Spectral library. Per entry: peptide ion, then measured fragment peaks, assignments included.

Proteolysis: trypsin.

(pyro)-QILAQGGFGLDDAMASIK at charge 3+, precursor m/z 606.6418
84.091 37
86.104 100
120.088 56
173.068 51
197.139 23
199.089 28
200.112 35
235.112 32
245.136 23
259.105 23
261.159 28
302.112 30
306.147 21
319.145 23 internal GGFG
338.213 35 b3
347.226 37 y3
409.246 21 b4
418.259 28 y4
433.197 28
507.185 21
549.319 23 y5
586.364 23
594.330 21 b6
597.282 21
614.310 23
620.352 37 y6
652.305 23
688.328 14
713.317 14
715.287 14
735.381 35 y7
762.401 21
823.457 14
850.413 50 y8
854.433 14
883.504 14
936.550 14
969.361 14
1011.543 14
1020.498 14 y10
Probability correct: 99%